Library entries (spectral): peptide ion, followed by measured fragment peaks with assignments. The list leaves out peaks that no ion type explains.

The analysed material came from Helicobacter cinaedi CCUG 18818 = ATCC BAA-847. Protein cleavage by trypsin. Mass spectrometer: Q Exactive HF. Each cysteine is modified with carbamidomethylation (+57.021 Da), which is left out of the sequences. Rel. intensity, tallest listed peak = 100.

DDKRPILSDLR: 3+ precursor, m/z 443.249
112.087,"2" = immonium R-NH3
157.108,"2" = y1-H2O
158.092,"4" = y1-NH3
175.119,"15" = y1
183.149,"8" = int PI-CO
201.123,"2" = int LS
203.066,"7" = a2
211.144,"4" = int PI
231.062,"3" = b2
271.176,"5" = y2-NH3
285.202,"2" = int KR
288.203,"100" = y2
298.141,"2" = int LSD-H2O
306.659,"2" = b5(2+)
316.149,"1" = int LSD
363.199,"4" = b6(2+)
366.564,"1" = y9(3+)
400.231,"1" = int DKR
403.230,"7" = y3
404.907,"5" = y10(3+)
419.742,"1" = b7(2+)
454.253,"1" = b8-H2O(2+)
463.259,"3" = b8(2+)
473.236,"1" = y4-NH3
485.295,"6" = y8(2+)
490.262,"29" = y4
495.339,"5" = int KRPI
497.245,"1" = b4-H2O
498.232,"2" = b4-NH3
511.767,"1" = b9-H2O(2+)
515.259,"3" = b4
520.773,"4" = b9(2+)
526.290,"2" = int PILSD
549.343,"13" = y9(2+)
603.346,"19" = y5
606.854,"3" = y10(2+)
612.313,"1" = b5
697.399,"5" = a6
707.383,"1" = b6-H2O
708.375,"2" = b6-NH3
716.427,"2" = y6
725.393,"5" = b6
813.484,"8" = y7
Confidence: 0.99

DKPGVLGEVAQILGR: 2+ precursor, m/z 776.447
127.087,"3" = int PG-CO
155.081,"34" = int PG
175.119,"6" = y1
185.163,"2" = int VL-CO
187.070,"2" = int GE
213.158,"1" = int VL
226.117,"23" = b2-H2O
226.153,"10" = int KP
227.101,"2" = b2-NH3
232.140,"10" = y2
244.128,"8" = b2
254.150,"61" = int PGV
270.180,"1" = int GVL
282.145,"2" = int LGE-H2O
286.138,"2" = int GEV
300.155,"2" = int LGE
313.186,"2" = a3
323.170,"2" = b3-H2O
325.186,"1" = b7-H2O(2+)
328.198,"2" = y3-NH3
341.181,"2" = b3
345.224,"8" = y3
367.233,"16" = int PGVL
382.246,"4" = int KPGV
424.255,"3" = int PGVLG
458.308,"7" = y4
469.276,"4" = a5
479.261,"1" = b5-H2O
480.245,"6" = b5-NH3
497.271,"4" = b5
553.297,"10" = int PGVLGE
569.341,"1" = y5-NH3
582.360,"2" = a6
586.368,"9" = y5
593.330,"2" = b6-NH3
610.357,"3" = b6
645.875,"2" = y13-H2O(2+)
652.366,"5" = b13-NH3(2+)
654.885,"41" = y13(2+)
657.405,"25" = y6
718.935,"7" = y14(2+)
719.435,"9" = y14(2+) 13C
756.472,"26" = y7
767.440,"2" = p-H2O(2+)
867.497,"2" = y8-H2O
885.514,"16" = y8
924.525,"2" = y9-H2O
925.511,"2" = y9-NH3
942.536,"100" = y9
1055.621,"81" = y10
1094.584,"1" = b11
1154.691,"10" = y11
1211.712,"29" = y12
1291.731,"2" = y13-NH3
1308.764,"51" = y13
Confidence: 0.99

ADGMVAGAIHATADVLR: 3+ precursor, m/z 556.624
104.053,"11" = immonium M
110.072,"33" = immonium H
143.118,"3" = int VA-CO
159.077,"23" = a2
161.074,"8" = int GM-CO
171.113,"5" = int VA
175.119,"25" = y1
181.110,"3" = int HA-CO
187.071,"37" = b2
189.069,"12" = int GM
200.104,"15" = int AGA
209.104,"19" = int HA
223.156,"4" = int IH-CO
226.082,"4" = b3-H2O
228.134,"16" = int VAG
244.093,"72" = b3
251.150,"8" = int IH
271.176,"10" = y2-NH3
288.137,"8" = int GMV
288.203,"4" = y2
299.172,"17" = int VAGA
304.096,"13" = int DGM
313.187,"6" = int AGAI
322.187,"4" = int AIH
347.139,"8" = a4
357.122,"9" = b4-H2O
359.173,"3" = int GMVA
375.130,"9" = b4
379.211,"6" = int GAIH
387.271,"32" = y3
403.167,"3" = int DGMV
432.739,"10" = y8-H2O(2+)
441.743,"58" = y8(2+)
474.202,"3" = b5
498.283,"12" = y9(2+)
502.298,"7" = y4
562.315,"23" = y11(2+)
573.335,"14" = y5
597.832,"36" = y12(2+)
647.365,"25" = y13(2+)
674.384,"51" = y6
741.392,"5" = y15(2+)
745.419,"100" = y7
864.463,"4" = y8-H2O
882.479,"90" = y8
995.559,"17" = y9
1066.600,"5" = y10
1123.622,"16" = y11
1194.667,"15" = y12
1293.722,"3" = y13
Confidence: 0.99

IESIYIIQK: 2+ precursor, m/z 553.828
101.071,"5" = immonium Q
102.055,"12" = immonium E
129.103,"40" = y1-H2O
130.087,"14" = y1-NH3
136.076,"36" = immonium Y
147.113,"31" = y1
215.139,"100" = a2
225.123,"5" = b2-H2O
243.134,"56" = b2
257.162,"18" = y2-H2O
258.145,"28" = y2-NH3
275.171,"28" = y2
312.155,"28" = b3-H2O
330.167,"20" = b3
364.187,"60" = int SIY
388.255,"41" = y3
390.239,"10" = int IYI
477.271,"45" = int SIYI
493.230,"8" = int ESIY
501.337,"21" = y4
578.318,"5" = a5
588.304,"10" = b5-H2O
606.316,"8" = b5
664.403,"37" = y5
777.481,"7" = y6
864.519,"53" = y7
975.549,"6" = y8-H2O
993.567,"21" = y8
Confidence: 0.99

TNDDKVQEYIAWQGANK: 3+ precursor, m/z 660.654
101.071,"9" = immonium Q
129.066,"11" = int GA
129.102,"47" = y1-H2O
130.086,"8" = y1-NH3
136.076,"93" = immonium Y
147.113,"15" = y1
157.133,"5" = int IA-CO
159.092,"34" = immonium W
185.128,"5" = int IA
186.087,"5" = int QG
199.071,"5" = b2-NH3
216.097,"17" = b2
228.134,"6" = int VQ
230.128,"5" = int AW-CO
244.129,"10" = y2-NH3
257.124,"5" = int QGA
258.122,"9" = int AW
261.155,"22" = y2
265.118,"5" = int EY-CO
293.113,"4" = int EY
332.194,"9" = y3
357.174,"4" = int VQE
359.155,"6" = int DDK
371.165,"5" = int QGAN
386.182,"6" = int AWQ
389.214,"57" = y4
443.206,"11" = int AWQG
446.153,"6" = b4
458.223,"7" = int DDKV
465.714,"6" = b8(2+)
499.264,"12" = int IAWQ
500.247,"30" = y5-NH3
517.274,"29" = y5
574.244,"5" = b5
655.303,"10" = b6-H2O
656.296,"7" = b6-NH3
673.316,"12" = b6
686.320,"5" = y6-NH3
703.353,"53" = y6
757.361,"6" = y7-NH3
774.389,"100" = y7
784.350,"8" = b7-NH3
801.369,"9" = b7
887.472,"28" = y8
912.403,"6" = b8-H2O
913.391,"13" = b8-NH3
930.414,"35" = b8
1050.533,"10" = y9
1076.448,"5" = b9-NH3
1093.482,"21" = b9
1179.580,"8" = y10
1307.630,"5" = y11
Confidence: 0.99

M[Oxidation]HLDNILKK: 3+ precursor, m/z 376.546
110.072,"23" = immonium H
129.102,"100" = y1-H2O
130.087,"21" = y1-NH3
147.113,"36" = y1
221.104,"28" = b2-CH4SO
258.181,"4" = y2-NH3
275.208,"25" = y2
285.101,"25" = b2
334.187,"10" = b3-CH4SO
388.293,"41" = y3
398.186,"13" = b3
449.215,"8" = b4-CH4SO
480.223,"6" = int HLDN
513.212,"20" = b4
563.260,"16" = b5-CH4SO
627.257,"35" = b5
Confidence: 0.99